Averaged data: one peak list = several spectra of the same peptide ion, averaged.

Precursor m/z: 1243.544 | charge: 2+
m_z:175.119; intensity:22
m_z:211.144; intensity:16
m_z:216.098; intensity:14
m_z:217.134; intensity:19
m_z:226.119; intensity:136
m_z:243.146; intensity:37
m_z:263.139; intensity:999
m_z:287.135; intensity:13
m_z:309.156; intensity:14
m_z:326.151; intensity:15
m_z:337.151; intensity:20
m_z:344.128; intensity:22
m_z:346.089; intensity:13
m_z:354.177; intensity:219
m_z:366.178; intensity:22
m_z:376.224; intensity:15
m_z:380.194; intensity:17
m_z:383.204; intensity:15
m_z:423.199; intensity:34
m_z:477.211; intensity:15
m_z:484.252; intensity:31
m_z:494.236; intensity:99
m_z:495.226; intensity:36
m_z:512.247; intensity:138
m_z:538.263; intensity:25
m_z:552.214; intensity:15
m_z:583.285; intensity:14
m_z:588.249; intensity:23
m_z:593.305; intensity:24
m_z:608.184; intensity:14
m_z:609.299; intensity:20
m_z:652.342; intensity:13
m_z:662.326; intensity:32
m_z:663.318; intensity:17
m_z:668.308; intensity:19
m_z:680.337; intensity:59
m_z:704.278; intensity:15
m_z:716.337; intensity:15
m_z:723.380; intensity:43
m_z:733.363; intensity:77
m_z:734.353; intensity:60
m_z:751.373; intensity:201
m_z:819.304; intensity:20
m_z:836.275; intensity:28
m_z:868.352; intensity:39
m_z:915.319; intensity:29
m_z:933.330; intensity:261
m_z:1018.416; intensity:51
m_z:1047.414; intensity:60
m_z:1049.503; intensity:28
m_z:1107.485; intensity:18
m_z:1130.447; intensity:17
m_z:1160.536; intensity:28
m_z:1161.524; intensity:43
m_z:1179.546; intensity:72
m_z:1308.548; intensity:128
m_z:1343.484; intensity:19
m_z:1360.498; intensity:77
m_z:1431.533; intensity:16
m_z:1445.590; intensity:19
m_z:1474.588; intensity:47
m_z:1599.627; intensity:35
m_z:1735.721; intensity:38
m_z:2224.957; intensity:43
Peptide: PQQSAPAAPSNEPPMDFDDDIPF
ID confidence: very high
Share of listed intensity explained: 69%
Protein: Single-stranded DNA-binding protein (ssb, P0AGE0)
Protein positions: 156-178
Order taken from the database: P1-Q2, S4-A5, P9-N11, P13-D20, P22-F23
Interpreted peaks:
263.139  y2
376.224  y3
1308.548  y11
1735.721  y15
226.119  b2
354.177  b3
512.247  b5
609.299  b6
680.337  b7
751.373  b8
1049.503  b11
337.151  b3-NH3
423.199  b4-H2O
494.236  b5-H2O
662.326  b7-H2O
733.363  b8-H2O
734.353  b8-NH3
1160.536  b12-H2O
1161.524  b12-NH3
484.252  a5
652.342  a7
723.380  a8
211.144  int IP
216.098  int QS
287.135  int QSA
326.151  int PPM
344.128  int PMD
346.089  int DDD
538.263  int PAAPSN
588.249  int PPMDF

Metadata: Derived from Escherichia coli. Dissociation method: HCD.